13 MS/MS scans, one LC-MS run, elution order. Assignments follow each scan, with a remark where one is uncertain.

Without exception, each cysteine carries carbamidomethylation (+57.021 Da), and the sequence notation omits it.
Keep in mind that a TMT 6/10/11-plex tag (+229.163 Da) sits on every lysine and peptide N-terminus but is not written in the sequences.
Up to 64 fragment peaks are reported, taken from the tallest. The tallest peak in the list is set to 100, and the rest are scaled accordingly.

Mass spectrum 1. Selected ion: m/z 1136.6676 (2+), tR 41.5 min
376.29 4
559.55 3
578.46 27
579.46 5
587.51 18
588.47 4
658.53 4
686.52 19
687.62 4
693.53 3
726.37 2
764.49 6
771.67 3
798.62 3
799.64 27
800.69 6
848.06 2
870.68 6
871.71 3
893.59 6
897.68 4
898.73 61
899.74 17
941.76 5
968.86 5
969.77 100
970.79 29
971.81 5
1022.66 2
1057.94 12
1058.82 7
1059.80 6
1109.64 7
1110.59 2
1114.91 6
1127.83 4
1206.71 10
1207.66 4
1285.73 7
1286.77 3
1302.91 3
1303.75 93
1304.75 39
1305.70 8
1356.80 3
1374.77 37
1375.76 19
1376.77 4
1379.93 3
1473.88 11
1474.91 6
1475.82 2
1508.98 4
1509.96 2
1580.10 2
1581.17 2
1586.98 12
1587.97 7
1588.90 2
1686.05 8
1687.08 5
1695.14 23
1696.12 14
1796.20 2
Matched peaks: 376.29 (y1 +K), 578.46 (y3 +TT), 693.53 (y4 +N[+0.9840]), 764.49 (y5 +A), 893.59 (y6 +E), 1022.66 (y7 +E), 1109.64 (y8 +S), 1206.71 (y9 +P), 1303.75 (y10 +P), 1374.77 (y11 +A), 1473.88 (y12 +V), 1586.98 (y13 +L), 1686.05 (y14 +V), 587.51 (b1 +K), 686.52 (b2 +V), 799.64 (b3 +L), 898.73 (b4 +V), 969.77 (b5 +A), 1379.93 (b9), 1508.98 (b10 +E), 1580.10 (b11 +A), 1695.14 (b12 +N[+0.9840]), 1796.20 (b13 +T), 1285.73 (y10-18), 1356.80 (y11-18), 559.55 (a1), 658.53 (a2), 771.67 (a3), 870.68 (a4), 941.76 (a5), 1127.83 (precursor-18^2+), 579.46 (y3 M+1), 588.47 (b1 M+1), 687.62 (b2 M+1), 800.69 (b3 M+1), 899.74 (b4 M+1), 970.79 (b5 M+1), 1110.59 (y8 M+1), 1207.66 (y9 M+1), 1304.75 (y10 M+1), 1375.76 (y11 M+1), 1474.91 (y12 M+1), 1509.96 (b10 M+1), 1581.17 (b11 M+1), 1587.97 (y13 M+1), 1687.08 (y14 M+1), 1696.12 (b12 M+1)
Shortlist:
1) KVLVAPPSEEAN[+0.9840]TTK: very high, 99%
Modified residues: deamidation on N12 | Elemental formula: C93[13C]12H177N20[15N]3O31 | Precursor error: -3.9 ppm

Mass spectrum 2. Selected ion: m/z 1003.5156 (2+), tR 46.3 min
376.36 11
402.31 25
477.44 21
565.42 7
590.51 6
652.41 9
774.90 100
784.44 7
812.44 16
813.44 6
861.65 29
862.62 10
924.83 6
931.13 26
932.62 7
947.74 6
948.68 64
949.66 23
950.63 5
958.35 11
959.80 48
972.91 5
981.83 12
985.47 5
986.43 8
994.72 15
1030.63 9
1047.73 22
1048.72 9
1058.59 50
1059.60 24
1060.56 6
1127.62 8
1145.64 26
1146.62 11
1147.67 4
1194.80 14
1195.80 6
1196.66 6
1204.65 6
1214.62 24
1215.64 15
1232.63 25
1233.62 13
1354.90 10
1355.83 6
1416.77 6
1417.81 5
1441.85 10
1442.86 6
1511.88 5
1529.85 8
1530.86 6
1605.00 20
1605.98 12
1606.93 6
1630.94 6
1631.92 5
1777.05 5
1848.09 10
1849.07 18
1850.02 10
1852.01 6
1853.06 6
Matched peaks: 376.36 (y1 +K), 477.44 (y2 +T), 590.51 (y3 +I), 861.65 (y6 +SPS), 948.68 (y7 +S), 1047.73 (y8 +V), 1194.80 (y9 +F), 1354.90 (y10 +C), 1441.85 (y11 +S), 1605.00 (y12 +Y), 402.31 (b2 +GN[+0.9840]), 565.42 (b3 +Y), 652.41 (b4 +S), 812.44 (b5 +C), 1058.59 (b7 +FV), 1145.64 (b8 +S), 1232.63 (b9 +S), 1416.77 (b11 +PS), 1529.85 (b12 +I), 1630.94 (b13 +T), 1127.62 (b8-18), 1214.62 (b9-18), 1511.88 (b12-18), 784.44 (a5), 1204.65 (a9), 1030.63 (a7 or y8-17), 994.72 (precursor-18^2+), 813.44 (b5 M+1), 862.62 (y6 M+1), 949.66 (y7 M+1), 1048.72 (y8 M+1), 1059.60 (b7 M+1), 1146.62 (b8 M+1), 1195.80 (y9 M+1), 1233.62 (b9 M+1), 1355.83 (y10 M+1), 1417.81 (b11 M+1), 1442.86 (y11 M+1), 1530.86 (b12 M+1), 1605.98 (y12 M+1), 1631.92 (b13 M+1)
Shortlist:
1) GN[+0.9840]YSCFVSSPSITK: high, 95%
Modified residues: deamidation on N2 | Elemental formula: C83[13C]8H142N18[15N]2O28S | Precursor error: -3.3 ppm

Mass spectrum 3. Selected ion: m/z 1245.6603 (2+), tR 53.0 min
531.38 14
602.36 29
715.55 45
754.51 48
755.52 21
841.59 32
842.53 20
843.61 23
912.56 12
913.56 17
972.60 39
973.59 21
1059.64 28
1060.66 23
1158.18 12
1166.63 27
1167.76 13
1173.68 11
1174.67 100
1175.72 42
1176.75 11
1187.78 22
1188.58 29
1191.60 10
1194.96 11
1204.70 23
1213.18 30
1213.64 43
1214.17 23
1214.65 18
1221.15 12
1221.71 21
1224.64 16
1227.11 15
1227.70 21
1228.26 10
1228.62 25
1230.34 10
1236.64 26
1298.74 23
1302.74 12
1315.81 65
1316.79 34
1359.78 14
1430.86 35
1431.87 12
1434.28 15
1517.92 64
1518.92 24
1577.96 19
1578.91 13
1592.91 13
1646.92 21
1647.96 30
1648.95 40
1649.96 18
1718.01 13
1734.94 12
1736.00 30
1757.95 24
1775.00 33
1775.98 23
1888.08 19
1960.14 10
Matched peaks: 754.51 (y6), 841.59 (y7 +S), 912.56 (y8 +A), 1187.78 (y11 +GAF), 1316.79 (y12 +E), 1430.86 (y13 +N), 1517.92 (y14 +S), 1646.92 (y15 +E), 1775.00 (y16 +Q), 1888.08 (y17 +I), 531.38 (b3 +LST), 602.36 (b4 +A), 715.55 (b5 +I), 843.61 (b6 +Q), 972.60 (b7 +E), 1173.68 (b9 +SN), 1302.74 (b10 +E), 1359.78 (b11 +G), 1577.96 (b13 +AF), 1648.95 (b14 +A), 1736.00 (b15 +S), 1298.74 (y12-18), 1757.95 (y16-17), 1718.01 (b15-18), 1059.64 (y9 or b8), 755.52 (y6 M+1), 842.53 (y7 M+1), 973.59 (b7 M+1), 1431.87 (y13 M+1), 1518.92 (y14 M+1), 1578.91 (b13 M+1), 1649.96 (b14 M+1), 1775.98 (y16 M+1)
Shortlist:
1) LSTAIQESNEGAFASPIQLQR via the M+1 peak: very high, 98%
Modified residues: only the fixed ones | Elemental formula: C105[13C]4H178N29[15N]O36

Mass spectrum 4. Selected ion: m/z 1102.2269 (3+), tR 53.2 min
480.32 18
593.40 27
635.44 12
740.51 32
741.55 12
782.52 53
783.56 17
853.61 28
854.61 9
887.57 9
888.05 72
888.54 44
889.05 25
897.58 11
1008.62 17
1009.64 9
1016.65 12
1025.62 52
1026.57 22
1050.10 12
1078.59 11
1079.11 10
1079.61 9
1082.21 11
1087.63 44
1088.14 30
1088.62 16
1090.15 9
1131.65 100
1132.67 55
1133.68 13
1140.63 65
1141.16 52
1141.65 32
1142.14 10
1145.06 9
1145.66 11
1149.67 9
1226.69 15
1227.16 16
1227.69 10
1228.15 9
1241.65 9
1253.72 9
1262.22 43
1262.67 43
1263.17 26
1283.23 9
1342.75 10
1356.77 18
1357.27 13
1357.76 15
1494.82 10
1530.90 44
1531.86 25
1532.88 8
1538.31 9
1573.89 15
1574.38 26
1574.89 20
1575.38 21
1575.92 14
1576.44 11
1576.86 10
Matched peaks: 635.44 (y4), 782.52 (y5 +F), 897.58 (y6 +N[+0.9840]), 1025.62 (y7 +Q), 1140.63 (y8 +D), 1241.65 (y9 +T), 1342.75 (y10 +T), 1530.90 (y12 +ST), 1087.63 (y16^2+), 1145.06 (y17^2+ +D), 1226.69 (y18^2+ +Y), 1283.23 (y19^2+ +I), 1356.77 (y20^2+ +F), 1494.82 (y22^2+ +YI), 480.32 (b2 +SY), 593.40 (b3 +I), 740.51 (b4 +F), 853.61 (b5 +I), 1016.65 (b6 +Y), 1131.65 (b7 +D), 888.05 (b11^2+), 1262.22 (b18^2+), 1008.62 (y7-17), 1050.10 (y15-18^2+), 741.55 (b4 M+1), 783.56 (y5 M+1), 854.61 (b5 M+1), 1009.64 (y7-17 M+1), 1026.57 (y7 M+1), 1132.67 (b7 M+1), 1531.86 (y12 M+1)
Shortlist:
1) SYIFIYDGNKN[+0.9840]STTTDQN[+0.9840]FTSAK: high, 85%
2) SYIFIYDGN[+0.9840]KNSTTTDQN[+0.9840]FTSAK: very low, 10%
Modified residues: deamidation on N11 and deamidation on N18 | Elemental formula: C139[13C]12H229N30[15N]3O49 | Precursor error: -5.0 ppm

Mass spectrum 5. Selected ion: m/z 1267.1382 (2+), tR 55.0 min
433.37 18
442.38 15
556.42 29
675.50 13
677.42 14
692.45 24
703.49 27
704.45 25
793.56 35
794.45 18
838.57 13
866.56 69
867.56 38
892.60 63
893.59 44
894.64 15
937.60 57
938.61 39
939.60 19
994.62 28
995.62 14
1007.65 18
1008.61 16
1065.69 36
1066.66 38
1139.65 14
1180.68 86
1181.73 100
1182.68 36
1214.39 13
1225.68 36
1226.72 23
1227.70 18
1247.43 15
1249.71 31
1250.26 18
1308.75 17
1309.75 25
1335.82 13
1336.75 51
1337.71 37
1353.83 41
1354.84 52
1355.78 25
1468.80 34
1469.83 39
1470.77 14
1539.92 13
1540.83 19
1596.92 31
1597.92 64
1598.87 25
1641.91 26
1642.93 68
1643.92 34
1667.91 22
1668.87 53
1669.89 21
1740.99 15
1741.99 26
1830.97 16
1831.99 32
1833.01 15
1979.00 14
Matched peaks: 433.37 (y2 +GK), 692.45 (y4 +CV), 793.56 (y5 +T), 892.60 (y6 +V), 1007.65 (y7 +N[+0.9840]), 1225.68 (y9 +SM), 1353.83 (y10 +Q), 677.42 (y10^2+), 1468.80 (y11 +N[+0.9840]), 1539.92 (y12 +A), 1596.92 (y13 +G), 1667.91 (y14 +A), 1830.97 (y15 +Y), 442.38 (b2 +VI), 556.42 (b3 +N), 703.49 (b4 +F), 866.56 (b5 +Y), 937.60 (b6 +A), 994.62 (b7 +G), 1065.69 (b8 +A), 1180.68 (b9 +N[+0.9840]), 1308.75 (b10 +Q), 1641.91 (b13 +SMN[+0.9840]), 1740.99 (b14 +V), 1335.82 (y10-18), 1336.75 (y10-17), 675.50 (a4), 838.57 (a5), 794.45 (y5 M+1), 867.56 (b5 M+1), 893.59 (y6 M+1), 938.61 (b6 M+1), 995.62 (b7 M+1), 1226.72 (y9 M+1), 1337.71 (y10-17 M+1), 1469.83 (y11 M+1)
Shortlist:
1) VINFYAGAN[+0.9840]QSMN[+0.9840]VTCVGK: very high, 98%
Modified residues: deamidation on N9 and deamidation on N13 | Elemental formula: C105[13C]8H179N25[15N]2O34S2 | Precursor error: -5.5 ppm

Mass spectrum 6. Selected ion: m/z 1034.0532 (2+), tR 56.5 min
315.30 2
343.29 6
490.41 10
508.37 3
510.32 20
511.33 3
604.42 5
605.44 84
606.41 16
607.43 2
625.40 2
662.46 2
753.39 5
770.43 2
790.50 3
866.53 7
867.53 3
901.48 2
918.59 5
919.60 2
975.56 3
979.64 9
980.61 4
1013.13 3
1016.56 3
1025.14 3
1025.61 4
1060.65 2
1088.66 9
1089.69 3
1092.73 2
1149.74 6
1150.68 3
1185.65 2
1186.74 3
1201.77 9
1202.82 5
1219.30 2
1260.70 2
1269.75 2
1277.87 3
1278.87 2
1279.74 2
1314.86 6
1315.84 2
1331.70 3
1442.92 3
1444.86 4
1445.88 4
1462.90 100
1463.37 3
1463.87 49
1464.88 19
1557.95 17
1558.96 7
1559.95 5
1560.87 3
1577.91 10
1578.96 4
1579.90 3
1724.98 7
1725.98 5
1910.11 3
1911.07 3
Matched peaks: 510.32 (y4), 625.40 (y5 +N[+0.9840]), 753.39 (y6 +Q), 866.53 (y7 +I), 979.64 (y8 +I), 1092.73 (y9 +I), 1149.74 (y10 +G), 1277.87 (y11 +Q), 1462.90 (y13 +GQ), 1577.91 (y14 +N[+0.9840]), 1724.98 (y15 +F), 343.29 (b1 +L), 490.41 (b2 +F), 605.44 (b3 +N[+0.9840]), 662.46 (b4 +G), 790.50 (b5 +Q), 918.59 (b6 +Q), 975.56 (b7 +G), 1088.66 (b8 +I), 1201.77 (b9 +I), 1314.86 (b10 +I), 1442.92 (b11 +Q), 1557.95 (b12 +N[+0.9840]), 1260.70 (y11-17), 1444.86 (y13-18), 901.48 (b6-17), 315.30 (a1), 1060.65 (a8), 1025.14 (precursor-18^2+), 511.33 (y4 M+1), 606.41 (b3 M+1), 867.53 (y7 M+1), 919.60 (b6 M+1), 980.61 (y8 M+1), 1089.69 (b8 M+1), 1150.68 (y10 M+1), 1202.82 (b9 M+1), 1278.87 (y11 M+1), 1315.84 (b10 M+1), 1558.96 (b12 M+1), 1578.96 (y14 M+1), 1725.98 (y15 M+1)
Shortlist:
1) LFN[+0.9840]GQQGIIIQN[+0.9840]FSTR: very high, 99%
Modified residues: deamidation on N3 and deamidation on N12 | Elemental formula: C90[13C]4H148N23[15N]O28 | Precursor error: -3.9 ppm

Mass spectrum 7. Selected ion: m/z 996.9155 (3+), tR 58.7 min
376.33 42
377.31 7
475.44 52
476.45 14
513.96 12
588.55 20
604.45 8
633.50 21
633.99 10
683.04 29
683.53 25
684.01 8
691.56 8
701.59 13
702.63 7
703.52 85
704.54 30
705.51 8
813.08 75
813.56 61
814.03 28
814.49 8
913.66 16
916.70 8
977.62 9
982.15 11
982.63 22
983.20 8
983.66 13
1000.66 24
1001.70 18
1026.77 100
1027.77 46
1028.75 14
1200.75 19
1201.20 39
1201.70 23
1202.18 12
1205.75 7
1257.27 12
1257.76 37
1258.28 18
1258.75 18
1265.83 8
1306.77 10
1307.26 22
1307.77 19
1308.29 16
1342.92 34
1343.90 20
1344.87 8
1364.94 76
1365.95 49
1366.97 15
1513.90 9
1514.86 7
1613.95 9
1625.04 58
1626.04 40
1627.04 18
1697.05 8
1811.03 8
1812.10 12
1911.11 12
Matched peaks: 376.33 (y1 +K), 691.56 (y4 +N[+0.9840]VT), 1342.92 (y10), 1625.04 (y13 +PGQ), 813.08 (y13^2+), 982.15 (y17^2+), 913.66 (b7), 1026.77 (b8 +I), 513.96 (b8^2+), 1265.83 (b11 +PAA), 633.50 (b11^2+), 1364.94 (b12 +V), 683.04 (b12^2+), 1307.26 (b24^2+), 377.31 (y1 M+1), 1027.77 (b8 M+1), 1343.90 (y10 M+1), 1365.95 (b12 M+1), 1626.04 (y13 M+1)
Shortlist:
1) ALVTLEGIPAAVPGQPAELQLN[+0.9840]VTK: moderate, 80%
2) ALVTLEGIPAAVPGQPAELQ[+0.9840]LNVTK: very low, 5%

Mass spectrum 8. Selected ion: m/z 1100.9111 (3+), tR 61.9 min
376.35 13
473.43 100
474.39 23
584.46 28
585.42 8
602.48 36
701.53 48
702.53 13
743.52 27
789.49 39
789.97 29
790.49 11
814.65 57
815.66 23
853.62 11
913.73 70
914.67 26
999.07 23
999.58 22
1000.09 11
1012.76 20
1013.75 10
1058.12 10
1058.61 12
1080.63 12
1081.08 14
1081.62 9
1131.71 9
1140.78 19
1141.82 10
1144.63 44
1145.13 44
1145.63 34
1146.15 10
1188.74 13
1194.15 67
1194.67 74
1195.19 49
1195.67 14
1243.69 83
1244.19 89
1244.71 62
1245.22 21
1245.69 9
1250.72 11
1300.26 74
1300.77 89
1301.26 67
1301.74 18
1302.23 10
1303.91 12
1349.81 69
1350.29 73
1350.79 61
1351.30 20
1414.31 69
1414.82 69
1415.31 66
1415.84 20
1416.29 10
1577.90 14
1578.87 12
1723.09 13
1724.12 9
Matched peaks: 376.35 (y1 +K), 473.43 (y2 +P), 602.48 (y3 +E), 701.53 (y4 +V), 814.65 (y5 +L), 913.73 (y6 +V), 1012.76 (y7 +V), 1140.78 (y8 +Q), 1303.91 (y9 +Y), 1723.09 (y12 +QYQ), 743.52 (b4), 1131.71 (b7 +QLF), 1577.90 (b11), 789.49 (b11^2+), 999.07 (b14^2+ +QYQ), 1080.63 (b15^2+ +Y), 1144.63 (b16^2+ +Q), 1194.15 (b17^2+ +V), 1243.69 (b18^2+ +V), 1300.26 (b19^2+ +L), 1349.81 (b20^2+ +V), 1414.31 (b21^2+ +E), 584.46 (y3-18), 474.39 (y2 M+1), 702.53 (y4 M+1), 815.66 (y5 M+1), 914.67 (y6 M+1), 1013.75 (y7 M+1), 1141.82 (y8 M+1), 1578.87 (b11 M+1), 1724.12 (y12 M+1)
Shortlist:
1) ERLDQLFEMADQYQYQVVLVEPK via the M+1 peak: low, 40%
2) ERLDQLFEMADQYQ[+0.9840]YQVVLVEPK: very low, 25%
3) ERLDQ[+0.9840]LFEMADQYQYQVVLVEPK: very low, 10%
4) ERLDQLFEMADQ[+0.9840]YQYQVVLVEPK: very low, 10%

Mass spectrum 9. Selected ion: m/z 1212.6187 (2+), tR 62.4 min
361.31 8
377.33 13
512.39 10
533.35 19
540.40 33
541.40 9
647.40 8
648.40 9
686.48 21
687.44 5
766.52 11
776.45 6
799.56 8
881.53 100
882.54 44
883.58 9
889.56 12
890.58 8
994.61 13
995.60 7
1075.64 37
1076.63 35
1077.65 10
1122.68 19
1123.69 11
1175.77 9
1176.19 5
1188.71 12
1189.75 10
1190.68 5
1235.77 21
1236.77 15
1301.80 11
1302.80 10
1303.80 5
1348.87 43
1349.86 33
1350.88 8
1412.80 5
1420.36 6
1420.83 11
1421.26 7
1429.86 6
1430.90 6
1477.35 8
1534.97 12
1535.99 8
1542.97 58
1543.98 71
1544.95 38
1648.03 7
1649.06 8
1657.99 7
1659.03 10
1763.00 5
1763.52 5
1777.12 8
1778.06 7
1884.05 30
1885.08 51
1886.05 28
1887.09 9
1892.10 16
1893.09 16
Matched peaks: 361.31 (y3 +VSR), 647.40 (y6 +N[+0.9840]GN), 776.45 (y7 +E), 889.56 (y8 +L), 1075.64 (y9 +W), 1188.71 (y10 +I), 1301.80 (y11 +L), 1429.86 (y12 +Q), 1542.97 (y13 +L), 1657.99 (y14 +D), 1884.05 (y16 +PE), 377.33 (b1 +F), 540.40 (b2 +Y), 766.52 (b4 +PE), 881.53 (b5 +D), 994.61 (b6 +L), 1122.68 (b7 +Q), 1235.77 (b8 +L), 1348.87 (b9 +I), 1534.97 (b10 +W), 1648.03 (b11 +L), 1777.12 (b12 +E), 1892.10 (b13 +N[+0.9840]), 1412.80 (y12-17), 512.39 (a2), 541.40 (b2 M+1), 882.54 (b5 M+1), 890.58 (y8 M+1), 995.60 (b6 M+1), 1123.69 (b7 M+1), 1189.75 (y10 M+1), 1236.77 (b8 M+1), 1302.80 (y11 M+1), 1349.86 (b9 M+1), 1430.90 (y12 M+1), 1535.99 (b10 M+1), 1649.06 (b11 M+1), 1778.06 (b12 M+1), 1893.09 (b13 M+1)
Shortlist:
1) FYPEDLQLIWLEN[+0.9840]GNVSR via the M+1 peak: moderate, 65%
2) FYPEDLQLIWLENGN[+0.9840]VSR via the M+1 peak: very low, 10%
3) FYPEDLQLIWLEN[+0.9840]GN[+0.9840]VSR: very low, 5%

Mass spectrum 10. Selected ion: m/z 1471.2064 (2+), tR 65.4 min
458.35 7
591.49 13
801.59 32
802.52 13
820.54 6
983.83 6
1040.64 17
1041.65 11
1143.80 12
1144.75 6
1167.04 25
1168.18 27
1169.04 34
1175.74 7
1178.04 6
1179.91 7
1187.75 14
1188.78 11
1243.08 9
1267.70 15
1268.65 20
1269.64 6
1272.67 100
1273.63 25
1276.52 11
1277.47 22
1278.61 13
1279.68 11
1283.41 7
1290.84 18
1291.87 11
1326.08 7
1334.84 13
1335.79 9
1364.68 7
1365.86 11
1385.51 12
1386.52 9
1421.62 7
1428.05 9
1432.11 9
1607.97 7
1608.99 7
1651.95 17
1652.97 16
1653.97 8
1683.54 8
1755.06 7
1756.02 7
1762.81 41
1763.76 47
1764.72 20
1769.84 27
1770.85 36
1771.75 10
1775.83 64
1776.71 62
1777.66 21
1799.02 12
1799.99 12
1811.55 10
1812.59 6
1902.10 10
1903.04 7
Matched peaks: 591.49 (y3 +QSK), 820.54 (y5 +NN[+0.9840]), 983.83 (y6 +Y), 1040.64 (y7 +G), 1187.75 (y8 +F), 1334.84 (y9 +F), 1651.95 (y12 +GEM), 1799.02 (y13 +F), 458.35 (b2 +EV), 801.59 (b5 +PMN[+0.9840]), 1143.80 (b8 +QTL), 1290.84 (b9 +F), 1607.97 (b12 +GEM), 1755.06 (b13 +F), 1902.10 (b14 +F), 1283.41 (y20-18^2+), 1272.67 (b9-18), 802.52 (b5 M+1), 1041.65 (y7 M+1), 1144.75 (b8 M+1), 1188.78 (y8 M+1), 1273.63 (b9-18 M+1), 1291.87 (b9 M+1), 1335.79 (y9 M+1), 1608.99 (b12 M+1), 1652.97 (y12 M+1), 1756.02 (b13 M+1), 1799.99 (y13 M+1), 1903.04 (b14 M+1)
Shortlist:
1) EVPMN[+0.9840]QTLFGEMFFGYNN[+0.9840]QSK: moderate, 70%
2) EVPMN[+0.9840]QTLFGEMFFGYN[+0.9840]NQSK: very low, 20%

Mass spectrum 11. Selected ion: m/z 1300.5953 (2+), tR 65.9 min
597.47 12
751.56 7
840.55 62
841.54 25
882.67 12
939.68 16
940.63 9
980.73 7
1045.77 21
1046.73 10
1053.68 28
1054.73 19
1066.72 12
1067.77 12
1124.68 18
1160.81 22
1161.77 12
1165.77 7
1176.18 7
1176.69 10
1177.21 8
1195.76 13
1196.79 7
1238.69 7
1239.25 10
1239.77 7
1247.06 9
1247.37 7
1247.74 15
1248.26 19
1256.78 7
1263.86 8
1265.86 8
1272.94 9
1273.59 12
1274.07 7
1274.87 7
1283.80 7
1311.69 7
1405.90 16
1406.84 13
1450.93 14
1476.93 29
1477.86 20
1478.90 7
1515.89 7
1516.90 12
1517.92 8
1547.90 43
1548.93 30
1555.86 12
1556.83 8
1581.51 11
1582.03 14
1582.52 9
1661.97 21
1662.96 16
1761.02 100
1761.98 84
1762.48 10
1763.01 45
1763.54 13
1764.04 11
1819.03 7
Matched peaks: 597.47 (y6), 840.55 (y8 +GW), 939.68 (y9 +V), 1053.68 (y10 +N), 1124.68 (y11 +A), 1195.76 (y12 +A), 1555.86 (y15 +DMN), 882.67 (b5), 1045.77 (b6 +Y), 1160.81 (b7 +D), 1405.90 (b9 +MN), 1476.93 (b10 +A), 1547.90 (b11 +A), 1661.97 (b12 +N), 1761.02 (b13 +V), 1263.86 (a8), 841.54 (y8 M+1), 940.63 (y9 M+1), 1046.73 (b6 M+1), 1054.73 (y10 M+1), 1161.77 (b7 M+1), 1196.79 (y12 M+1), 1406.84 (b9 M+1), 1477.86 (b10 M+1), 1548.93 (b11 M+1), 1556.83 (y15 M+1), 1662.96 (b12 M+1), 1761.98 (b13 M+1)
Shortlist:
1) VYINYYDMNAANVGWN[+0.9840]GSTFA: low, 60%

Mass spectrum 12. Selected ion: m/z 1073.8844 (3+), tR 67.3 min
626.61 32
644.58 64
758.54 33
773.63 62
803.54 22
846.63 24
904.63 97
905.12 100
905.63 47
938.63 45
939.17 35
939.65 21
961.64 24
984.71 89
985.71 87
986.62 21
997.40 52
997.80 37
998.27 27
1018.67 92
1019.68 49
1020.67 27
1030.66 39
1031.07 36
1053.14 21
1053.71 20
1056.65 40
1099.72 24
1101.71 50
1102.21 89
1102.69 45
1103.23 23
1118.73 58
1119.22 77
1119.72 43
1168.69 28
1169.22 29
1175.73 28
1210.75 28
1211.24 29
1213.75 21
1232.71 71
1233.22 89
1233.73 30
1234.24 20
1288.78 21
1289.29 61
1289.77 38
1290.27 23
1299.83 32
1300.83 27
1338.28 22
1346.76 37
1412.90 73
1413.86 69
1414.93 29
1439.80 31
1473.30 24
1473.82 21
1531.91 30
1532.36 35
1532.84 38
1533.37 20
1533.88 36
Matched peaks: 984.71 (y8), 1099.72 (y9 +D), 1299.83 (y11 +SI), 1412.90 (y12 +L), 1101.71 (y17^2+), 1288.78 (y20^2+ +CVN[+0.9840]), 644.58 (b4), 1018.67 (b7 +CVN[+0.9840]), 803.54 (b10^2+ +KTE), 904.63 (b12^2+ +SN[+0.9840]), 1118.73 (b16^2+), 1210.75 (b18^2+ +IA), 1019.68 (b7 M+1), 1300.83 (y11 M+1), 1413.86 (y12 M+1)
Shortlist:
1) LSVDCVN[+0.9840]KTESN[+0.9840]LSIDIAFAYPFR: moderate, 70%

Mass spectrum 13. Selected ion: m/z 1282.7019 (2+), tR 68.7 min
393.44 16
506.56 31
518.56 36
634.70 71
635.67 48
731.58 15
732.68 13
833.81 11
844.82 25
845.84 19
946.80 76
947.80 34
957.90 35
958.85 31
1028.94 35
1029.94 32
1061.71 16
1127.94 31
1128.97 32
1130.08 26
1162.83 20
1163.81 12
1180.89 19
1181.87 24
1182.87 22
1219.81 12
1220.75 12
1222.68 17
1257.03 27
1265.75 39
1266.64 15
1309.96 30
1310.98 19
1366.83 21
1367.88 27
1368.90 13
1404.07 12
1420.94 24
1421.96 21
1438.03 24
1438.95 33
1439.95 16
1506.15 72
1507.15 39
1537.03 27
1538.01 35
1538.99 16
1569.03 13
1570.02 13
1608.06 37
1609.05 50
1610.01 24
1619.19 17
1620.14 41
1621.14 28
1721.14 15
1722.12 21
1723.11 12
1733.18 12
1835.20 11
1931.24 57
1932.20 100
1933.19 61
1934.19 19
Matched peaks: 518.56 (y4), 833.81 (y7 +TVD), 946.80 (y8 +L), 1061.71 (y9 +N[+0.9840]), 1162.83 (y10 +T), 1309.96 (y11 +F), 1438.03 (y12 +Q), 1537.03 (y13 +V), 1608.06 (y14 +A), 1721.14 (y15 +L), 1931.24 (y17 +PL), 393.44 (b1 +Y), 506.56 (b2 +L), 634.70 (b3 +Q), 731.58 (b4 +P), 844.82 (b5 +L), 957.90 (b6 +L), 1028.94 (b7 +A), 1127.94 (b8 +V), 1619.19 (b12), 1932.20 (b15 +LTV), 1420.94 (y12-17), 947.80 (y8 M+1), 1163.81 (y10 M+1), 1310.98 (y11 M+1), 1421.96 (y12-17 M+1), 1933.19 (b15 M+1)
Shortlist:
1) YLQPLLAVQFTN[+0.9840]LTVDTEIR: very high, 98%
Modified residues: deamidation on N12 | Elemental formula: C115[13C]4H191N26[15N]O35 | Precursor error: -8.1 ppm

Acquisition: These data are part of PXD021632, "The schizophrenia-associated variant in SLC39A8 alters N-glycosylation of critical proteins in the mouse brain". The study asks whether the schizophrenia-associated A391T variant of the manganese transporter SLC39A8 changes protein N-glycosylation in the brain, using homozygous knock-in mice compared with wild type. Cortex N-glycopeptides from several mice were enriched, TMT-labelled, pooled and fractionated by high-pH reversed phase. These runs are fractions of one multiplexed pool. Cortex lysed in SDS, S-trap tryptic digestion, N-glycopeptide enrichment by HILIC and multi-lectin (ConA, WGA, RCA120), PNGase F deglycosylation, TMT 10-plex labelling, high-pH fractionation into 15 fractions, Orbitrap Fusion Lumos LC-MS/MS. Experimental condition: organism: Mus musculus; material: cerebral cortex; time: adult; extract: N-glycopeptides (HILIC and multi-lectin enrichment, PNGase F deglycosylated); fraction: 11. Peptides were generated by digestion with trypsin. The peptide ions were fragmented by CID; the mass spectrometer was Orbitrap Fusion Lumos. MS2 resolution: low (0.5 m/z tolerance).